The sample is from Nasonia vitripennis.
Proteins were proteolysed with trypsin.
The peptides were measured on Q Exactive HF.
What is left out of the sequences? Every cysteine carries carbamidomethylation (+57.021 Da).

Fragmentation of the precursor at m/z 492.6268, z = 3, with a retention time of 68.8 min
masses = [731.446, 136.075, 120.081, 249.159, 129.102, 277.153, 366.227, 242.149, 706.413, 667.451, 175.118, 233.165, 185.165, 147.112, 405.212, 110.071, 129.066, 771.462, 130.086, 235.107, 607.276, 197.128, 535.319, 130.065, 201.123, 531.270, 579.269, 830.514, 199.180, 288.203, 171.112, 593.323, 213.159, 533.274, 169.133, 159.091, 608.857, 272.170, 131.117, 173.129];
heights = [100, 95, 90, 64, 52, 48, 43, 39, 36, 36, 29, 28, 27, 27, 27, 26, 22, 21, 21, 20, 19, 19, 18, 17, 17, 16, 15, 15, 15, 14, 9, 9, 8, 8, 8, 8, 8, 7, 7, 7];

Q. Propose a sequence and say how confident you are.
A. GALQYLVPVLM[Oxidation]KK [confident, 99%]

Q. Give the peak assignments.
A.
y1	147.11
y6	731.45
y6++	366.23
y7	830.51
b2	129.07
b3	242.15
b5	533.27
y1-H2O	129.10
y1-NH3	130.09
y3-NH3	405.21
y6-CH4SO	667.45
imm(Y)	136.08

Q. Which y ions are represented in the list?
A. y1, y6 and y7.

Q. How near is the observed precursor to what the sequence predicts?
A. By calculation the m/z is 492.6267, which means an error of +0.3 ppm.

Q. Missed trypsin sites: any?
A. 1, namely after K12.